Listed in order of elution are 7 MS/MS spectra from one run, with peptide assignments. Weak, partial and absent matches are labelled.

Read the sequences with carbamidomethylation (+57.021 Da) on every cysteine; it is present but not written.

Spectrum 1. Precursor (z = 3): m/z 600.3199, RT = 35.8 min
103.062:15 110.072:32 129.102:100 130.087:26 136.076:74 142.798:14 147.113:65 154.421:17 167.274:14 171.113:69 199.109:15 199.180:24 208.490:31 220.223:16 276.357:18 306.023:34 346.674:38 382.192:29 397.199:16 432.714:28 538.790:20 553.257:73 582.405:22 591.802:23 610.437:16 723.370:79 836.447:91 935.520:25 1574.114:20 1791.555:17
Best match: TPDKVN[Deamidated]HAVLAVGYGEK (good, 85%) or something unlisted (speculative, 15%)
Annotated peaks: 147.113 = y1; 553.257 = y5; 723.370 = y7; 836.447 = y8; 935.520 = y9; 199.109 = b2; 397.199 = b7^2; 432.714 = b8^2; 538.790 = b10^2; 129.102 = y1-H2O; 130.087 = y1-NH3; 171.113 = a2; 110.072 = immonium H; 136.076 = immonium Y

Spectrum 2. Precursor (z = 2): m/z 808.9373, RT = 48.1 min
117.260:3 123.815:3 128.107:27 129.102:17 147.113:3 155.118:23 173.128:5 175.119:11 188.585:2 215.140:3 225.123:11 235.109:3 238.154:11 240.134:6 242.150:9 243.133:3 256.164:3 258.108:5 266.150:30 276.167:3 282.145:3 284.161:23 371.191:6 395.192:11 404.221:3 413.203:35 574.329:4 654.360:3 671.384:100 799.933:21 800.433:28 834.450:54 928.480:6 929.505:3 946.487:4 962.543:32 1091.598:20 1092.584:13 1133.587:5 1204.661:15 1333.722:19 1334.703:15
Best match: [Acetyl]-LQELEKYPGIQTR (good, 90%)
Annotated peaks: 175.119 = y1; 276.167 = y2; 404.221 = y3; 574.329 = y5; 671.384 = y6; 834.450 = y7; 962.543 = y8; 1091.598 = y9; 1204.661 = y10; 1333.722 = y11; 284.161 = b2; 413.203 = b3; 946.487 = b7; 654.360 = y6-NH3; 266.150 = b2-H2O; 395.192 = b3-H2O; 928.480 = b7-H2O; 128.107 = a1; 256.164 = a2; 799.933 = precursor-H2O^2; 800.433 = precursor-NH3^2; 215.140 = EL-CO internal; 225.123 = EL-H2O internal; 242.150 = IQ internal; 243.133 = EL internal; 258.108 = QE internal; 371.191 = QEL internal

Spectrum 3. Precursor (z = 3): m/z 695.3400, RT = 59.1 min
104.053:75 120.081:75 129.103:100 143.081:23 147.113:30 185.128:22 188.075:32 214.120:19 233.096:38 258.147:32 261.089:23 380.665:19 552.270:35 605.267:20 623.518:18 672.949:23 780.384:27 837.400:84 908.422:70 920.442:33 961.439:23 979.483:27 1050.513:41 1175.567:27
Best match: MESTRW[Oxidation]LLAAAGVEFEEK at M+1 (good, 85%) or M[Oxidation]ESTRWLLAAAGVEFEEK at M+1 (speculative, 10%)
These differ only in where the modification sits.
Annotated peaks for the leading candidate: 147.113 = y1; 552.270 = y4; 780.384 = y6; 837.400 = y7; 908.422 = y8; 979.483 = y9; 1050.513 = y10; 261.089 = b2; 605.267 = b5; 920.442 = b7; 1175.567 = b10; 129.103 = y1-H2O; 258.147 = y2-H2O; 233.096 = a2; 143.081 = AA internal; 185.128 = LA internal; 214.120 = AAA internal; 104.053 = immonium M; 120.081 = immonium F

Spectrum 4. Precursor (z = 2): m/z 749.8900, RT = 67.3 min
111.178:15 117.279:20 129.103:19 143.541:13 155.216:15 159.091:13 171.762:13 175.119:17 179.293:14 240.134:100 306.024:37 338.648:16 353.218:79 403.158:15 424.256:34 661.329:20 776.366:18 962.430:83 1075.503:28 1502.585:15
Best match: [Delta:H(2)C(2)]-VNLAIWDTAGQER (good, 85%) or something unlisted (speculative, 15%)
Annotated peaks: 175.119 = y1; 661.329 = y6; 776.366 = y7; 962.430 = y8; 1075.503 = y9; 240.134 = b2; 353.218 = b3; 424.256 = b4; 403.158 = WDT internal; 159.091 = immonium W

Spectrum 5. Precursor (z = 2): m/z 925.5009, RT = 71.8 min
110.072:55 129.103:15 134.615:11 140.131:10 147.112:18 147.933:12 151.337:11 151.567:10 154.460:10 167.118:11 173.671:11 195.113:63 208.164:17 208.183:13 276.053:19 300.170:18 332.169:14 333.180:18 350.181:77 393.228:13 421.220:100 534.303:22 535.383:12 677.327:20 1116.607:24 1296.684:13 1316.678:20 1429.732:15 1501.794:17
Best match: [Acetyl]-VAHALAEGLGVIACIGEK (speculative, 35%) or something unlisted (fair, 65%)
Annotated peaks: 147.112 = y1; 333.180 = y3; 677.327 = y6; 1116.607 = y11; 1316.678 = y13; 350.181 = b3; 421.220 = b4; 534.303 = b5; 129.103 = y1-H2O; 195.113 = b2-H2O; 332.169 = b3-H2O; 110.072 = immonium H

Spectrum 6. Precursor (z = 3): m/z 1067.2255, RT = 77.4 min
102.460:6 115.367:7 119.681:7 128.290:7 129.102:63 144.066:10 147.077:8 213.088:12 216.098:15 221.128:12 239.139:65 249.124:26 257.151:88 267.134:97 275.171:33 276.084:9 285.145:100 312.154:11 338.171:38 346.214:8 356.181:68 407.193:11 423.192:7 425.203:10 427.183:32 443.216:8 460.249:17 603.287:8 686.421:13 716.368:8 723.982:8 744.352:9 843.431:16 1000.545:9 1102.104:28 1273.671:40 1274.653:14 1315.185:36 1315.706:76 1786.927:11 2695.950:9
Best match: [Acetyl]-ELASQPDVDGFLVGGASLKPEFVDIINAKQ (speculative, 35%) or something unlisted (fair, 65%)
Annotated peaks: 147.077 = y1; 275.171 = y2; 346.214 = y3; 460.249 = y4; 686.421 = y6; 1273.671 = y11; 1102.104 = y21^2; 1315.185 = y25^2; 285.145 = b2; 356.181 = b3; 443.216 = b4; 267.134 = b2-H2O; 338.171 = b3-H2O; 425.203 = b4-H2O; 144.066 = a1; 257.151 = a2; 213.088 = PD internal; 216.098 = SQ internal; 312.154 = PDV internal; 427.183 = PDVD internal

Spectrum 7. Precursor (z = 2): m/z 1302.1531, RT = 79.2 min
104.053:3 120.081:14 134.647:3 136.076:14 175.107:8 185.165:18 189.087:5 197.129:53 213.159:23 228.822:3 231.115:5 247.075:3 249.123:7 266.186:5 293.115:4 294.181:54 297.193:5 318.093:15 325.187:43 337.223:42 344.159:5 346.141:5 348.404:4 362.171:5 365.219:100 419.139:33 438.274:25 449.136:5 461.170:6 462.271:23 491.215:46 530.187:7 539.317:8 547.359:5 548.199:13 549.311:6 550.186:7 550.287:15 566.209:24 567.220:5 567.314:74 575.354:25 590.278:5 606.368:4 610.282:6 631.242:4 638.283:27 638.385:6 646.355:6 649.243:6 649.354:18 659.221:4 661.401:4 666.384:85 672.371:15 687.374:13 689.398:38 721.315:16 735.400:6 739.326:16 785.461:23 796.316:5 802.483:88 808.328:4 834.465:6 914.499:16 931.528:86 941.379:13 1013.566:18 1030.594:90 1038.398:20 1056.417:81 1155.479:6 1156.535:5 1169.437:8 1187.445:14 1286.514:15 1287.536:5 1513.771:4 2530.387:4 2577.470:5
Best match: [Delta:H(2)C(2)]-LGPAPLNLEVPTYEFTSDDMVIVG (tentative, 40%) or something unlisted (tentative, 60%)
Annotated peaks: 175.107 = y2; 197.129 = b2; 294.181 = b3; 365.219 = b4; 462.271 = b5; 575.354 = b6; 689.398 = b7; 802.483 = b8; 931.528 = b9; 1030.594 = b10; 672.371 = b7-NH3; 785.461 = b8-NH3; 914.499 = b9-NH3; 1013.566 = b10-NH3; 266.186 = a3; 337.223 = a4; 547.359 = a6; 661.401 = a7; 185.165 = VI-CO internal; 189.087 = TS internal; 213.159 = VI internal; 231.115 = MV internal; 247.075 = DM internal; 249.123 = FT internal; 293.115 = YE internal; 318.093 = SDD internal; 325.187 = PLN internal; 344.159 = PTY-H2O internal; 346.141 = DMV internal; 362.171 = PTY internal; 419.139 = TSDD internal; 438.274 = PLNL internal; 449.136 = SDDM internal; 461.170 = DDMV internal; 491.215 = PTYE internal; 567.314 = PLNLE internal; 638.283 = PTYEF internal; 666.384 = PLNLEV internal; 739.326 = PTYEFT internal; 104.053 = immonium M; 120.081 = immonium F; 136.076 = immonium Y

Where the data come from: Taxonomy: Homo sapiens. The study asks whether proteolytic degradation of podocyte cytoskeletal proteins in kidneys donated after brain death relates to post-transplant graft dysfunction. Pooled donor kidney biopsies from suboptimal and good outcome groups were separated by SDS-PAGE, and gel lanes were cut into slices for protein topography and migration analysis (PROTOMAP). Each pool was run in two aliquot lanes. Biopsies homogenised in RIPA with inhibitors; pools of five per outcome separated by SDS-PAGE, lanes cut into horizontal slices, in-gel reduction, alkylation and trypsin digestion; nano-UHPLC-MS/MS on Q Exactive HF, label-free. Conditions of this sample: run type: fraction series; material: kidney cortex biopsy, pooled; fraction: gel slice 19. Digestion enzyme: trypsin. Mass spectrometer: Q Exactive HF.